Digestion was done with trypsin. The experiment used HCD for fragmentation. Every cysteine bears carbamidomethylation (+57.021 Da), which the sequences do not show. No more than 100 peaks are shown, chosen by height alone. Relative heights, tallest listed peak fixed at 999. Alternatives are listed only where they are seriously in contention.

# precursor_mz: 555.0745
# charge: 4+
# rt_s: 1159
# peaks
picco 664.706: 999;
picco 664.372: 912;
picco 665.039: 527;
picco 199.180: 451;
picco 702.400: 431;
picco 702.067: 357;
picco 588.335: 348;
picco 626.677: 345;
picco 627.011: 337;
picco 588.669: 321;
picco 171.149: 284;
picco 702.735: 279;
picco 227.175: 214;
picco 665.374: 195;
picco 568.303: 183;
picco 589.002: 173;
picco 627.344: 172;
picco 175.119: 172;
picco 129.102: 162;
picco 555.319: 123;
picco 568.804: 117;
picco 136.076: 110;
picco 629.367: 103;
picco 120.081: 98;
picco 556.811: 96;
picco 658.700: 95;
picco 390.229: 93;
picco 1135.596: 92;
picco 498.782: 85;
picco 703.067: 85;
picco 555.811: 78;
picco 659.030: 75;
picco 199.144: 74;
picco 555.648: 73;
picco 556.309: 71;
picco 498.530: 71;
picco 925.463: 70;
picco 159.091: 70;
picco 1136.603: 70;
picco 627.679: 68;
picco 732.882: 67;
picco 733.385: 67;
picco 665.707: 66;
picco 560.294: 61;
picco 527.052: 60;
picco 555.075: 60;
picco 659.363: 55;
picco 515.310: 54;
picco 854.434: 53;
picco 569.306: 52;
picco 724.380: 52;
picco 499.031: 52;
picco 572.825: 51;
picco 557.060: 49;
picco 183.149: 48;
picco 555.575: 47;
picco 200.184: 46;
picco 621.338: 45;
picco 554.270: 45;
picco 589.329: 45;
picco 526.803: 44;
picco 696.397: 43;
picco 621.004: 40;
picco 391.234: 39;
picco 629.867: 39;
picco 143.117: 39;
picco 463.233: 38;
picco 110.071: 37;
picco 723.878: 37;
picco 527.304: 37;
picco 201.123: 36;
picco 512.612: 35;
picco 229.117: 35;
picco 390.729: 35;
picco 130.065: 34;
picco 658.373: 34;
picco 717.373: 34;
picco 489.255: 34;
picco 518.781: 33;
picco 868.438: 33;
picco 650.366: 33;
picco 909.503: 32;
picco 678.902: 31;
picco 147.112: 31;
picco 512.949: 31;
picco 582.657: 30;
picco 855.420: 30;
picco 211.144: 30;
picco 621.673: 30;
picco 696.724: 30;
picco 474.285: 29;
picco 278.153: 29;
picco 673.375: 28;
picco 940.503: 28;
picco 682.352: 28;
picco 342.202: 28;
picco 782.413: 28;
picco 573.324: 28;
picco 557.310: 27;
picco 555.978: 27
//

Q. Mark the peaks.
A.
664.71	y_16^3 M+1
664.37	y_16^3
665.04	y_16^3 M+2
199.18	a_2
702.40	y_17^3 M+1
702.07	y_17^3
588.34	y_14^3
626.68	y_15^3
627.01	y_15^3 M+1
588.67	y_14^3 M+1
702.74	y_17^3 M+2
227.18	b_2
665.37	y_16^3 M+3
589.00	y_14^3 M+2
627.34	y_15^3 M+2
175.12	y_1
136.08	immonium Y
390.23	y_6^2
498.78	y_16^4 M+1
703.07	y_17^3 M+3
498.53	y_16^4
627.68	y_15^3 M+3
527.05	y_17^4 M+1
555.08	prec^4
499.03	y_16^4 M+2
200.18	a_2 M+1
526.80	y_17^4
527.30	y_17^4 M+2
201.12	int LD-28
512.61	y_12^3
229.12	int LD
390.73	y_6^2 M+1
518.78	y_8^2
512.95	y_12^3 M+1
342.20	int LLD

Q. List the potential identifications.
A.
1) ILLDVKTRLEQEIATYRR | 0.99